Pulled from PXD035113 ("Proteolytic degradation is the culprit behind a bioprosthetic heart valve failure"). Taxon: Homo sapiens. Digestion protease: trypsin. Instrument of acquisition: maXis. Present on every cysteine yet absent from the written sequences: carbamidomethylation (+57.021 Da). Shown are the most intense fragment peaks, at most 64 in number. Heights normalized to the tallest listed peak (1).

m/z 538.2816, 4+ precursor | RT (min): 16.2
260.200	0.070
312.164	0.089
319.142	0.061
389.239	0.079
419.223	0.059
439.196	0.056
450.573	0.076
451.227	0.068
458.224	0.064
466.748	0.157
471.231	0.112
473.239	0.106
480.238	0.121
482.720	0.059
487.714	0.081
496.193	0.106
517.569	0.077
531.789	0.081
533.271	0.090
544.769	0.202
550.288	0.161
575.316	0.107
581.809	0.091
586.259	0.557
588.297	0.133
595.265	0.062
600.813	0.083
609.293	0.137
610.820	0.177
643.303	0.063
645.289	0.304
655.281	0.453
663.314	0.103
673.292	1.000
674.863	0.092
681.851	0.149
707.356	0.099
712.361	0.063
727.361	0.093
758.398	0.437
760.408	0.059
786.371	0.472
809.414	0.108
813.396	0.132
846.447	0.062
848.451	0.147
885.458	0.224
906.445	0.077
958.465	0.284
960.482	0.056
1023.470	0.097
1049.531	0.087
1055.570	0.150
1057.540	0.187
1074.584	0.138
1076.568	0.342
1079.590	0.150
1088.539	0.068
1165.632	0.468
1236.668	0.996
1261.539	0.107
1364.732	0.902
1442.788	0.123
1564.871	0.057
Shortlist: {"RENADSLQASLRPHADELK": "99%"}
Molecular formula: C89H148N30O32 | Monoisotopic mass: 2149.0876 Da | Error: +4.5 ppm | Bond coverage: 10 of 18 | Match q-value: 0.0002 | Neutral mass: 2149.097 Da | Order not fixed by the main ion series: R1-A4, S10-R12, H14-D16, L18-K19
Peak labels: y2 = 260.200, y3 = 389.239, y6 = 712.361, y7 = 809.414, y10 = 1165.632, y11 = 1236.668, y12 = 1364.732, b4 = 471.231, b5 = 586.259, b6 = 673.292, b7 = 786.371, b6-H2O = 655.281, int PHADEL = 663.314